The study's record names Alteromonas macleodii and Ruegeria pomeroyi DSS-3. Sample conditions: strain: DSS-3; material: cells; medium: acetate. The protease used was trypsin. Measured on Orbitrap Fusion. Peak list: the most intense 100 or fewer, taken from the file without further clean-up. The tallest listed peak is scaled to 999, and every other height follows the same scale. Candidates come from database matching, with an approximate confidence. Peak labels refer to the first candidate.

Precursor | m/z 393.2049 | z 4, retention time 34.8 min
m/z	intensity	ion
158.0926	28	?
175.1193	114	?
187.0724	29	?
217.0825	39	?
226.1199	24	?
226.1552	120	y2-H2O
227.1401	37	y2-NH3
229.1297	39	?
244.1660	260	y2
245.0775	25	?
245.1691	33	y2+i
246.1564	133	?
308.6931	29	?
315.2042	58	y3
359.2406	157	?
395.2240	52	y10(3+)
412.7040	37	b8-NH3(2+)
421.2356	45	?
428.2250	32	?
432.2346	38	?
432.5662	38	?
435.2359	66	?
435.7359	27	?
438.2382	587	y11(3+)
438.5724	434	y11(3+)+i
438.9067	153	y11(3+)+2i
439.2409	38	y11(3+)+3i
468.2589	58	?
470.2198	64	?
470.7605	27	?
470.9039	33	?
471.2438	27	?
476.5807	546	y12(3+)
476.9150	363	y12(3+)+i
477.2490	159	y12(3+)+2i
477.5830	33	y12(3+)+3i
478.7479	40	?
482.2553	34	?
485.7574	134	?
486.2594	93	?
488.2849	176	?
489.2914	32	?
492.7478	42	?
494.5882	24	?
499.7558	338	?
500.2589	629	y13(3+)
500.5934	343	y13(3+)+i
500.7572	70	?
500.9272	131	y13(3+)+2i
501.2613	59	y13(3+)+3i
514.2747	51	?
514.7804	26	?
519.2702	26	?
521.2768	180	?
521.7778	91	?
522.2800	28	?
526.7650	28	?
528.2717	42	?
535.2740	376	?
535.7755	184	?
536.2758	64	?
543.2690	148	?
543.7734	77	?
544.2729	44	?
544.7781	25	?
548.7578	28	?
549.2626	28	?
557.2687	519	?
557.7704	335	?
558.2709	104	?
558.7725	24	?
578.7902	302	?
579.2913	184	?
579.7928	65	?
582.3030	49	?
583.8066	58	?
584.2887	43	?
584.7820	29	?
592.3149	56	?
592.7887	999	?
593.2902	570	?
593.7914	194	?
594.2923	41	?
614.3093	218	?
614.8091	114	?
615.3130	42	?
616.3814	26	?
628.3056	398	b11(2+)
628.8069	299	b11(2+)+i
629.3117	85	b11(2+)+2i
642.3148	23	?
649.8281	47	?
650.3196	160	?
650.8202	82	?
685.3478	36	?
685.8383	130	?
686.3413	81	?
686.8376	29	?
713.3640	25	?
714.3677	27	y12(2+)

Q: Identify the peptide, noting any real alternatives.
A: {"AADERLQGREEAPK": "99%"}